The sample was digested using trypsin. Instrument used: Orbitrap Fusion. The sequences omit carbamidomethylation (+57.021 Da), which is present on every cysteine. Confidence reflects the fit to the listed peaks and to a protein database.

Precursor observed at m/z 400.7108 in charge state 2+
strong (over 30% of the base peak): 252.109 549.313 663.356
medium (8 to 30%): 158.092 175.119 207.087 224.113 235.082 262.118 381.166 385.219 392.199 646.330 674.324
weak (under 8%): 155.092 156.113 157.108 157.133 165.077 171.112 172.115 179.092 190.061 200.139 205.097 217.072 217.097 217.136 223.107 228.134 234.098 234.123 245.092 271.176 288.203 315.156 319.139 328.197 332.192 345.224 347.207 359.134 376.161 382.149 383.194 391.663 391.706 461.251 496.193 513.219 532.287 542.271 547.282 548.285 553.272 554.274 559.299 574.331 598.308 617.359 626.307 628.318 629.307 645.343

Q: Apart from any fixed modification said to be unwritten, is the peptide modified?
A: No modifications to list.

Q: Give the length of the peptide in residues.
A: 7 residues in total.

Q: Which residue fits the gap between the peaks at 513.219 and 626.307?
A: Observed 113.088, residue mass 113.084, matched to leucine or isoleucine (L/I).

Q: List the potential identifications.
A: {"HNFGGLR": "99%"}

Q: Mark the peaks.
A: 663.356 is y6, 549.313 is y5, 252.109 is b2, 175.119 is y1, 646.330 is y6-NH3, 235.082 is b2-NH3, 158.092 is y1-NH3, 262.118 is int. NF, 385.219 is y4-NH3, 392.199 is precursor-NH3++, 381.166 is b3-H2O, 224.113 is a2, 532.287 is y5-NH3, 234.123 is int. NF-CO, 328.197 is y3-NH3, 271.176 is y2-NH3, 376.161 is int. NFGG, 382.149 is b3-NH3, 513.219 is b5, 345.224 is y3, 228.134 is int. GGL, 319.139 is int. NFG, 391.706 is precursor-H2O++, 496.193 is b5-NH3, 171.112 is int. GL, 598.308 is a6, 234.098 is b2-H2O, 626.307 is b6, 205.097 is int. FG, 157.108 is y1-H2O, 288.203 is y2

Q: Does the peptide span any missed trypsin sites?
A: It has none.

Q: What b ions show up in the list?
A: b2, b5 and b6.

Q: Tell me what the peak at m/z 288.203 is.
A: Ion: y2. m/z: 288.203. Corresponds to the last 2 residues (LR), charge 1+.

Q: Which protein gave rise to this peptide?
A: Large ribosomal subunit protein uL3 (rplC, Q5LLU6, Ruegeria pomeroyi), residues 126 to 132.